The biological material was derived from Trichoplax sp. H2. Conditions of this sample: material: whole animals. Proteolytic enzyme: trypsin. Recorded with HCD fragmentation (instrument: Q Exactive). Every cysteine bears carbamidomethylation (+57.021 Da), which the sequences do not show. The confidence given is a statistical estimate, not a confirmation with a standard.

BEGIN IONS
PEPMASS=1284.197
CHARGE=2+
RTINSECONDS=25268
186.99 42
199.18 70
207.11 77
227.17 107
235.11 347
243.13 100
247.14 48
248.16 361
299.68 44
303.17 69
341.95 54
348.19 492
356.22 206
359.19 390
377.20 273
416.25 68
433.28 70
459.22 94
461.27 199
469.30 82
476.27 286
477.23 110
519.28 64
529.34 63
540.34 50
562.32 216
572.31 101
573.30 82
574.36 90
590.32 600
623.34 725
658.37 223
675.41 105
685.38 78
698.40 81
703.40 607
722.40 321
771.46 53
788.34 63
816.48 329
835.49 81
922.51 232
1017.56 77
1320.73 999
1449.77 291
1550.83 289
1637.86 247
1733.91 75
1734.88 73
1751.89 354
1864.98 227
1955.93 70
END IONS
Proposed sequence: AYLLELLNSTEPTSLSLVFVETK (99%)
Elemental formula: C118H191N25O38 | Calculated mass: 2566.3782 Da | Bond coverage: 17 of 22 | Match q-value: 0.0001 | Measured neutral mass: 2566.379 Da
Fragment matches: internal LL-CO at 199.18 | a2 at 207.11 | internal LL at 227.17 | b2 at 235.11 | internal LE at 243.13 | internal VF at 247.14 | y2 at 248.16 | b3 at 348.19 | internal LLE at 356.22 | y3-H2O at 359.19 | y3 at 377.20 | a4 at 433.28 | b4 at 461.27 | internal LLEL at 469.30 | y4 at 476.27 | internal FVET at 477.23 | internal YLLE at 519.28 | a5 at 562.32 | b5-H2O at 572.31 | b5 at 590.32 | y5 at 623.34 | a6 at 675.41 | b6-H2O at 685.38 | b6 at 703.40 | y6 at 722.40 | b7 at 816.48 | y7 at 835.49 | y8 at 922.51 | b9 at 1017.56 | y12 at 1320.73 | y13 at 1449.77 | y14 at 1550.83 | y15 at 1637.86 | y16-NH3 at 1734.88 | y16 at 1751.89 | y17 at 1864.98